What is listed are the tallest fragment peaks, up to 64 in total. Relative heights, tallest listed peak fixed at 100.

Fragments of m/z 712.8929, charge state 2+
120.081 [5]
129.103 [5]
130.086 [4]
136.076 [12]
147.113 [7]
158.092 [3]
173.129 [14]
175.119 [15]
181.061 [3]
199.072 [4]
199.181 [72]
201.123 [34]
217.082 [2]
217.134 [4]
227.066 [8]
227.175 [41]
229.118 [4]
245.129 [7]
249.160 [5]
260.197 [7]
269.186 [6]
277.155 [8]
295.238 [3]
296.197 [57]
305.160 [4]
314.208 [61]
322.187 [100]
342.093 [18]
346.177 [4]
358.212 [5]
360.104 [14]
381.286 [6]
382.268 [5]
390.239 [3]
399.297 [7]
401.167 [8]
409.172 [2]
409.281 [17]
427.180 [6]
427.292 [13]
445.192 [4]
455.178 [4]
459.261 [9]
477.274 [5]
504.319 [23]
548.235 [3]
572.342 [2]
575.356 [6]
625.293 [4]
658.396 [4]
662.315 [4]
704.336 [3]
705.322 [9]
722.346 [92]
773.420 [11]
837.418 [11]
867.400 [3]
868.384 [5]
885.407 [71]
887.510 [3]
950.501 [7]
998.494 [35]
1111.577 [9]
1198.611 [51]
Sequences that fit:
- LISLLYPTSDFR (firm, 99%)
PTMs: none
Elemental formula: C67H105N15O19
Calculated mass: 1423.7711 Da
Precursor mass error: +0.1 ppm
Cleavages seen: 8 of 11
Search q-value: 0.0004
Protein match: Nucleolar protein 14 homolog (LOC118270217, A0A9R0D6I3)
Organism: Spodoptera frugiperda
Measured neutral mass: 1423.771 Da
Stretches of unproven order: T8-D10
Ion assignments: 120.08 (imm F), 136.08 (imm Y), 158.09 (y1-NH3), 173.13 (internal IS-CO), 175.12 (y1), 199.18 (a2), 201.12 (internal IS), 227.18 (b2), 249.16 (internal LY-CO), 277.16 (internal LY), 296.20 (b3-H2O), 305.16 (y2-NH3), 314.21 (b3), 322.19 (y2), 390.24 (internal LLY), 399.30 (a4), 401.17 (internal PTSD), 409.28 (b4-H2O), 427.29 (b4), 477.27 (internal SLLY), 548.24 (internal PTSDF), 625.29 (y5), 704.34 (y6-H2O), 705.32 (y6-NH3), 722.35 (y6), 867.40 (y7-H2O), 868.38 (y7-NH3), 885.41 (y7), 998.49 (y8), 1111.58 (y9), 1198.61 (y10)

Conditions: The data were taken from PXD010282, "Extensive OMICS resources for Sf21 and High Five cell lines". The study's record names Spodoptera frugiperda and Trichoplusia ni. The proteins were cleaved with trypsin. The peak lists were processed by MaxQuant, which moves fragments of known charge to their 1+ m/z.